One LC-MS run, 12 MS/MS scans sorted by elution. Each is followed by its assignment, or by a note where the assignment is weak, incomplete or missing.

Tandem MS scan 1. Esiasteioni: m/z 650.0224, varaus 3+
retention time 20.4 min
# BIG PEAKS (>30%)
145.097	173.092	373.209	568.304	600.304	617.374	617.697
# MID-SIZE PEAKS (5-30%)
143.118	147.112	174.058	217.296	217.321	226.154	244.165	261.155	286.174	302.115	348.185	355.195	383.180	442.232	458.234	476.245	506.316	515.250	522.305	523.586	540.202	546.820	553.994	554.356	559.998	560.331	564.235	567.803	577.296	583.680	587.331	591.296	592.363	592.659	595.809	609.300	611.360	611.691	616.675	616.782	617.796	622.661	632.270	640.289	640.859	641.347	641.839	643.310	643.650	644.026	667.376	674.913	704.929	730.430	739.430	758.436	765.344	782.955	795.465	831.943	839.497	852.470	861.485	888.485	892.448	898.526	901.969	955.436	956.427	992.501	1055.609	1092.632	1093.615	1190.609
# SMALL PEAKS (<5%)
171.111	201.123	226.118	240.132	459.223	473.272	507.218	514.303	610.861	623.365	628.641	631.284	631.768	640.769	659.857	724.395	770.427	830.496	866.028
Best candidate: TALSEKKPTVKPKS[+79.9663]PEK (prob. 95%)
Mods: phosphorylation on S14
Molecular formula: C83H147N22O29P
Precursor mass error: +0.6 ppm
Explained intensity: 39%
Identified fragments: a2 (145.10); y1 (147.11); b2 (173.09); int LS (201.12); int KP (226.15); b3 (286.17); b4-H2O (355.20); b4 (373.21); y6^2 (383.18); y4-H3PO4 (442.23); int SEKK (473.27); y4 (540.20); y10-H3PO4^2 (546.82); b11^2 (592.36); y15^3 (592.66); y10^2 (595.81); y11-H3PO4^2 (610.86); precursor-H2O^3 (644.03); y11^2 (659.86); y6-H3PO4 (667.38); y12-H3PO4^2 (674.91); b13^2 (704.93); b14-H3PO4^2 (739.43); b7 (758.44); y6 (765.34); y14-H3PO4^2 (782.96); y7-H3PO4 (795.47); y14^2 (831.94); y15-H3PO4^2 (839.50); y15^2 (888.49); y8 (992.50); b10 (1055.61); y10-H3PO4 (1092.63); y10 (1190.61)

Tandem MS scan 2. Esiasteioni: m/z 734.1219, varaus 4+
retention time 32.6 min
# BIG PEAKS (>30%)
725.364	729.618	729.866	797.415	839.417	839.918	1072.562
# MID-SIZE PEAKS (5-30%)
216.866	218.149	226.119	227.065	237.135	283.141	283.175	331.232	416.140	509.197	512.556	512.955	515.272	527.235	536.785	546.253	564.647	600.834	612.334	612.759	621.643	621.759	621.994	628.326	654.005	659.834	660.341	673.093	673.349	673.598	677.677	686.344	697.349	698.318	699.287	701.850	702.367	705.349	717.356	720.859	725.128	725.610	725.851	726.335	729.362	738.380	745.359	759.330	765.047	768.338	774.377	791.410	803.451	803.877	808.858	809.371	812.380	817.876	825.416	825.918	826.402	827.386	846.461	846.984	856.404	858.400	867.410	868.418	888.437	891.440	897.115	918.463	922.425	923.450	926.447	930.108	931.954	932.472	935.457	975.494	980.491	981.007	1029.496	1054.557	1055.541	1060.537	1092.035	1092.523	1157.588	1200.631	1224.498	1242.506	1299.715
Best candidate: RVAAPQ[+0.9840]DGSPRAPETSGPPPVDHPPPSSK with an M+1 precursor (prob. 45%); RVAAPQDGSPRAPETSGPPPVDHPPPSSK with an M+2 precursor (prob. 30%)
Identified fragments under the best match: y5 (515.27); y6 (612.33); b14^2 (717.36); precursor-H2O^4 (729.36); precursor-NH3^4 (729.62); precursor-NH3^4 isotope (729.87); b23^3 (774.38); b17^2 (839.92); b18^2 (888.44); b10 (980.49); y10 (1060.54); b22^2 (1092.52); y11 (1157.59)

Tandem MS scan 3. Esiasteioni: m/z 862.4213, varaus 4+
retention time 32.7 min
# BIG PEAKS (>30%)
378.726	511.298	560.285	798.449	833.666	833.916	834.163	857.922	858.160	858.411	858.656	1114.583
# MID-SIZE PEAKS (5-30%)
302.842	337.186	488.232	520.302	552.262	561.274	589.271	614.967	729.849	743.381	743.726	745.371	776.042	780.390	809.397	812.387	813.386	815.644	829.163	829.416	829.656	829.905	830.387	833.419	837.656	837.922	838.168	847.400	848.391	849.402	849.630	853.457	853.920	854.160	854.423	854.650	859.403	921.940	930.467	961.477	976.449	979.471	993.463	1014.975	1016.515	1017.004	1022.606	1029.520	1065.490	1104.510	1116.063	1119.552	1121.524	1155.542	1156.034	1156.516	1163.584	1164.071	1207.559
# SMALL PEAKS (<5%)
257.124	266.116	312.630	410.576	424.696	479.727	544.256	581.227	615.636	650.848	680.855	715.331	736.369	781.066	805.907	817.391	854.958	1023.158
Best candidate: QGPVSHSATQQPVTADKQQSHDPVS[+79.9663]PRSLQR (prob. 80%); QGPVSHSATQQPVTADKQQSHDPVSPRS[+79.9663]LQR (prob. 5%)
Identified fragments under the best match: int QQ (257.12); b3-NH3 (266.12); y6^2 (378.73); b9-NH3^2 (424.70); b10-H2O^2 (488.23); y9-H3PO4^2 (511.30); b11-H2O^2 (552.26); y9^2 (560.29); b11^2 (561.27); b6-NH3 (589.27); y15^3 (614.97); y12-H3PO4^2 (680.86); y12^2 (729.85); b15-H2O^2 (736.37); b15^2 (745.37); y20^3 (776.04); precursor-H3PO4^4 (837.92); precursor-H3PO4^4 isotope (838.17); b9-H2O (847.40); b9-NH3 (848.39); y14-NH3^2 (849.40); precursor-H2O^4 (857.92); precursor-NH3^4 (858.16); b17-NH3^2 (858.41); y15^2 (921.94); y16-H3PO4^2 (930.47); b10-NH3 (976.45); y16^2 (979.47); b10 (993.46); y17^2 (1014.98); y18-H3PO4^2 (1016.52); b20-H2O^2 (1029.52); y18^2 (1065.49); b11-NH3 (1104.51); y20-H3PO4^2 (1114.58); y9 (1119.55); b11 (1121.52); b22-H2O^2 (1155.54); b22-NH3^2 (1156.03); y20^2 (1163.58)

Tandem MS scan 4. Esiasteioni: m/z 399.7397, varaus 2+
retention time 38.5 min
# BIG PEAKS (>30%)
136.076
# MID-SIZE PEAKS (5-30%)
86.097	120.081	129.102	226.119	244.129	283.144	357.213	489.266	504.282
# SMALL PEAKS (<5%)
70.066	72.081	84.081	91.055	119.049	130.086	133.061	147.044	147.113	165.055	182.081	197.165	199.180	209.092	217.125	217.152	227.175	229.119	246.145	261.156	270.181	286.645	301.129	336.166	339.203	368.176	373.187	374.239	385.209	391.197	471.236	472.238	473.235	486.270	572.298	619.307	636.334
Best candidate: LLVPDGGK (prob. 50%)
Identified fragments: imm. P (70.07); imm. V (72.08); imm. K-NH3 (84.08); imm. L/I (86.10); y1-H2O (129.10); y1-NH3 (130.09); y1 (147.11); a2 (199.18); b2 (227.18); y3-NH3 (244.13); y3 (261.16); y5 (473.24); y6 (572.30)

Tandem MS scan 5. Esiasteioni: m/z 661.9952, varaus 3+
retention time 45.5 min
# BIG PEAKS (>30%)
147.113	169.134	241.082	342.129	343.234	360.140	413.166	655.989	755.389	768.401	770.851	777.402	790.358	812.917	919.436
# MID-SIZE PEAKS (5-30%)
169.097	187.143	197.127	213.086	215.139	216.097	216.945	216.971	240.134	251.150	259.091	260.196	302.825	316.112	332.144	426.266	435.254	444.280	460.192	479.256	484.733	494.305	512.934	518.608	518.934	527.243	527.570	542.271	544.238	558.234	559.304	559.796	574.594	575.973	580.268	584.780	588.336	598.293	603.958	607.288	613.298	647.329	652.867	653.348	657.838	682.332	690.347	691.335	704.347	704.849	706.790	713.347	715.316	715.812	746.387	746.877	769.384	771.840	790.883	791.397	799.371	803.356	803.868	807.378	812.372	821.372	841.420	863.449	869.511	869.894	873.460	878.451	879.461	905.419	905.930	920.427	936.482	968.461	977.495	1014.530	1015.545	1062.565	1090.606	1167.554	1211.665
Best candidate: unknown

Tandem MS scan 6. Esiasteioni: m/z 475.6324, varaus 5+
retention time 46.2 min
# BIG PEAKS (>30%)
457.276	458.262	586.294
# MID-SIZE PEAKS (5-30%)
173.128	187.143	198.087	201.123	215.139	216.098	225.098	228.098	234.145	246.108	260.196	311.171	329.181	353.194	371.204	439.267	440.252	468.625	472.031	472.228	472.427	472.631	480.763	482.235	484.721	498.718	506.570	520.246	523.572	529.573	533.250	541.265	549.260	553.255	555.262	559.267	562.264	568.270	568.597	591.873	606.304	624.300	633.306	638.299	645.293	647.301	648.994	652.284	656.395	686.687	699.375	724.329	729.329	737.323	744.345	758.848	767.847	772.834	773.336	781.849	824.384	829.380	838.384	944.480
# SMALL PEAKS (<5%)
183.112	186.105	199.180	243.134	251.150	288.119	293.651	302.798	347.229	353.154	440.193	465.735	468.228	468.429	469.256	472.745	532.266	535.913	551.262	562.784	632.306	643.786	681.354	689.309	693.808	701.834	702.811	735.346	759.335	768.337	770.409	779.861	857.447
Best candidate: none found

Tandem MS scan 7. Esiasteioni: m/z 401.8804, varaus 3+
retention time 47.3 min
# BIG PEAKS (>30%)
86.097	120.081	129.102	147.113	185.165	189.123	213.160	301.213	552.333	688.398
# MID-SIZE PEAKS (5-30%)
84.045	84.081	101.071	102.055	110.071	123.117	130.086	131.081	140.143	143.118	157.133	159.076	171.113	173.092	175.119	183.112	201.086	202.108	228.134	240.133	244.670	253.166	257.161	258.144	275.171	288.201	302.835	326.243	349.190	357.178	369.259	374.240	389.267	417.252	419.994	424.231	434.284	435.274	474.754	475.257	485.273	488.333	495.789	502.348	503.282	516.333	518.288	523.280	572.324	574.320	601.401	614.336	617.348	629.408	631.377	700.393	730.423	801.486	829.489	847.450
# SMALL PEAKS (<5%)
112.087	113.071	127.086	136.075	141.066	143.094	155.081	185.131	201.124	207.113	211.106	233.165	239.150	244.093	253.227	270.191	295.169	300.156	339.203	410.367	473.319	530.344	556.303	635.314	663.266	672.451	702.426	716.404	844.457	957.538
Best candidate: TGPTFQHFLR (prob. 98%)
Mods: none
Molecular formula: C56H82N16O14
Precursor mass error: -0.2 ppm
Explained intensity: 24%
Termini: one end was not made by the enzyme
Identified fragments: imm. Q-NH3 (84.05); imm. L/I (86.10); imm. Q (101.07); imm. H (110.07); imm. R-NH3 (112.09); imm. F (120.08); a2 (131.08); b2-H2O (141.07); b2 (159.08); y1 (175.12); a3 (228.13); y2-H2O (270.19); y2 (288.20); y8^3 (349.19); b4 (357.18); y6^2 (424.23); y3 (435.27); y7^2 (474.75); y7^2 isotope (475.26); y8^2 (523.28); y4 (572.32); y5 (700.39); y6 (847.45)

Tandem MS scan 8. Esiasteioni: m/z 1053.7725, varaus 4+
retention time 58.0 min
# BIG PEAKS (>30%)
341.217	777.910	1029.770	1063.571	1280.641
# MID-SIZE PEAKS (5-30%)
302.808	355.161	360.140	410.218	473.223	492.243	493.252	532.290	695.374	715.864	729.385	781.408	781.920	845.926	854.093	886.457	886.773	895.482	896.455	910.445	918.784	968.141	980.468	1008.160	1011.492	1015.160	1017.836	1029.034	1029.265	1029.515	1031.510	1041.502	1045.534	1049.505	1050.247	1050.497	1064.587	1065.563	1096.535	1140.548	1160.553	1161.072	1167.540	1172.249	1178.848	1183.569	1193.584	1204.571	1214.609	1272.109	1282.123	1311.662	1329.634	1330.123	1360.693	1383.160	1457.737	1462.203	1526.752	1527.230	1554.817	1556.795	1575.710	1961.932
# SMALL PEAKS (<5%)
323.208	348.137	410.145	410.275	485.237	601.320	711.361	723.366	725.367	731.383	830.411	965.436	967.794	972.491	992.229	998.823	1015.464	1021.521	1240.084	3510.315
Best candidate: TEELKPQVEEKHLEELEEKS[+79.9663]ATPPPAEPASLPQEPPK (prob. 75%); TEELKPQVEEKHLEELEEKSAT[+79.9663]PPPAEPASLPQEPPK (prob. 20%)
Identified fragments under the best match: y3-H2O (323.21); y3 (341.22); int PQE (355.16); b3 (360.14); b4 (473.22); int PPPAE (492.24); y10^2 (532.29); b5 (601.32); y6 (695.37); int PQVEEK (711.36); b12-H2O^2 (715.86); y14^2 (729.39); y15^2 (777.91); b13^2 (781.41); b14^2 (845.93); b22^3 (886.77); y8 (895.48); b15^2 (910.45); y26^3 (967.79); y19^2 (1011.49); precursor-H3PO4^4 (1029.27); precursor-H3PO4^4 isotope (1029.52); precursor-H3PO4^4 2nd isotope (1029.77); b17^2 (1031.51); precursor-NH3^4 (1049.51); b27^3 (1050.50); y10 (1063.57); y29^3 (1096.54); y21^2 (1140.55); y31^3 (1172.25); b10 (1183.57); y32^3 (1204.57); b22-H3PO4^2 (1280.64); b11 (1311.66); b22^2 (1329.63); y13 (1360.69); y14 (1457.74); y15 (1554.82)

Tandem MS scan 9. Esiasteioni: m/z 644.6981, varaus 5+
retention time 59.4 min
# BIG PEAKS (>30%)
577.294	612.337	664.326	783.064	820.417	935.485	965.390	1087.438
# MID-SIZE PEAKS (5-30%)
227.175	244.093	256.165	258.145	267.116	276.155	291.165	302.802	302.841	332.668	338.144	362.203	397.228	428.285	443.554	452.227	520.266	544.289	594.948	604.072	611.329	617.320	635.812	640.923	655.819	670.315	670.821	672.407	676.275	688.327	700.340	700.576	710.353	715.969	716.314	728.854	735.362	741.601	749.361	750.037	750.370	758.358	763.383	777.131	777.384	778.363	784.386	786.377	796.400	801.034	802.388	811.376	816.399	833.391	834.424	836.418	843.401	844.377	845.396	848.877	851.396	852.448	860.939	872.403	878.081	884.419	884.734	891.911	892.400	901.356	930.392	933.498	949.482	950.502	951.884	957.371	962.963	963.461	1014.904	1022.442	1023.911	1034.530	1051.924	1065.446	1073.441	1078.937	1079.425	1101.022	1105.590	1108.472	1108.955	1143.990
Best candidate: AGDSEQTLQNHQQPNGGEPFLIGVSGGTASGK and a calcium ion in place of two protons (+37.947 Da), position not fixed by the fragments (prob. 40%)
Identified fragments: b3 (244.09); y3 (291.17); y8^2 (332.67); y4 (362.20); y6 (520.27); y7 (577.29); y8 (664.33); y16-NH3^2 (749.36); y9 (763.38); y17^2 (786.38); y10 (820.42); y18^2 (843.40); b16-H2O^2 (844.38); y26^3 (878.08); y19^2 (891.91); y11 (933.50); b18^2 (965.39); b20-NH3^2 (1078.94); b20^2 (1087.44); b21^2 (1143.99)

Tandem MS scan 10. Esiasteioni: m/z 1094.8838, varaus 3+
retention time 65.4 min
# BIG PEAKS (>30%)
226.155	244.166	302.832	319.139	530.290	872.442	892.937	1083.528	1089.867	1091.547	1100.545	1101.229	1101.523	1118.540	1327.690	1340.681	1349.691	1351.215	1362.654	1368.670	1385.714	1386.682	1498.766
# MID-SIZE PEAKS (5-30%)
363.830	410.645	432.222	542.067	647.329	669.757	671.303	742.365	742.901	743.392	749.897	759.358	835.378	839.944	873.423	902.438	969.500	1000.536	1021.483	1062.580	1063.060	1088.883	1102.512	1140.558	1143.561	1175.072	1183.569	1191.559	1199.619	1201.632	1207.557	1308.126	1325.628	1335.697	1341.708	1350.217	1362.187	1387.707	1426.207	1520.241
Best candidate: NGFIQSLKDDPSQSAN[-17.0265]VLGEAQKLNDSQAPK (prob. 25%); NGFIQSLKDDPSQ[-17.0265]SANVLGEAQKLNDSQAPK (prob. 10%)
Identified fragments under the best match: y2-H2O (226.16); y2 (244.17); b3 (319.14); b4 (432.22); y5 (530.29); y14^2 (749.90); y7 (759.36); y8 (872.44); b17^2 (892.94); y9 (1000.54); precursor-H2O^3 (1088.88); b10-H2O (1100.55); b10-NH3 (1101.52); b10 (1118.54); y22^2 (1140.56); y11 (1199.62); y26^2 (1362.19); y13-NH3 (1368.67); y13 (1385.71); y27^2 (1426.21); y14 (1498.77); b29^2 (1520.24)

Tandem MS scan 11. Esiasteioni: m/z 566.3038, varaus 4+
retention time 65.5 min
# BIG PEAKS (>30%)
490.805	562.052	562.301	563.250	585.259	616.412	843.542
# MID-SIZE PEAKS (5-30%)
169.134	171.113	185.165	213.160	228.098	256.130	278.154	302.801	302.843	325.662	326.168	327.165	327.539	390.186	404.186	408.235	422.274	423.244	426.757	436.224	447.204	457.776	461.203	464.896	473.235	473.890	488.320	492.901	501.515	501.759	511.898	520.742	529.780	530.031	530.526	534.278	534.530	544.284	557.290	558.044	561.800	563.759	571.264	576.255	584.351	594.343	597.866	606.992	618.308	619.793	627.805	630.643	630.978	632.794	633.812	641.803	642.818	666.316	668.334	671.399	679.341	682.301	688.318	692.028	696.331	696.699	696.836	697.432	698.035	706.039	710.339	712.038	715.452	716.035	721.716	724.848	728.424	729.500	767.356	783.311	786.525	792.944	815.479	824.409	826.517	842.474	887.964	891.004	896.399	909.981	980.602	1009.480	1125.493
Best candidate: unidentified

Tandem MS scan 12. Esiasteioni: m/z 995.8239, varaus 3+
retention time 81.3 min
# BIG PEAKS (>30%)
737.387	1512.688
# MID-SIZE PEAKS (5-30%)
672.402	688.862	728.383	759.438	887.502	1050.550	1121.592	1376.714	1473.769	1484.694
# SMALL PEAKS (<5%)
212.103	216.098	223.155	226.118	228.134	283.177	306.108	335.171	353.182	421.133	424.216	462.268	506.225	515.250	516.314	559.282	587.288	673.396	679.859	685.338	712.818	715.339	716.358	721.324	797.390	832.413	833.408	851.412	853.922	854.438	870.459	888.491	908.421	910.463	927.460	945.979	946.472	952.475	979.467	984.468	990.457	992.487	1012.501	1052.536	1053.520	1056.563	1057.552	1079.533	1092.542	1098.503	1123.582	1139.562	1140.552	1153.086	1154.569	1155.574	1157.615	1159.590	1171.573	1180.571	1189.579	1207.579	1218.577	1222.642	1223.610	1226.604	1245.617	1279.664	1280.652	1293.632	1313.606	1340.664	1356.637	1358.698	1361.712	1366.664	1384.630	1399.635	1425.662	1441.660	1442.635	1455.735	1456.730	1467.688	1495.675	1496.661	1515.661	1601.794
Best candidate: SW[+31.9898]DIFFRNTNAGAPPGTAYQSPLSLSR (prob. 90%)
Mods: dioxidation on W2
Molecular formula: C133H197N37O42
Precursor mass error: +2.7 ppm
Explained intensity: 75%
Identified fragments: int NT (216.10); int GAP (226.12); b2 (306.11); int PPGT (353.18); b3 (421.13); int PPGTA (424.22); y4 (462.27); y6 (672.40); y13-H2O^2 (679.86); y13^2 (688.86); b12-NH3^2 (712.82); b12^2 (721.32); y14-H2O^2 (728.38); y14^2 (737.39); y7 (759.44); y8-NH3 (870.46); y8 (887.50); b7 (984.47); y20-H2O^2 (992.49); y9 (1050.55); b8 (1098.50); y10 (1121.59); y22^2 (1153.09); y11 (1222.64); y23^2 (1226.60); y12 (1279.66); b10 (1313.61); y25^2 (1340.66); a11 (1356.64); y13-H2O (1358.70); y13 (1376.71); b11 (1384.63); b12 (1441.66); y14-NH3 (1456.73); y14 (1473.77); a13 (1484.69); b13-NH3 (1495.68); b13 (1512.69)

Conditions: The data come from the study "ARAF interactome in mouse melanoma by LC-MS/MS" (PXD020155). This one is from Mus musculus. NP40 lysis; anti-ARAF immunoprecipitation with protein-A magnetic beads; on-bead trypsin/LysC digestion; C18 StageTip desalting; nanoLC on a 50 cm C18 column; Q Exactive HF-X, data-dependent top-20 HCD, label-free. Peptides were produced with trypsin as the protease. Peptides were fragmented with HCD and the spectra were recorded on Q Exactive HF-X.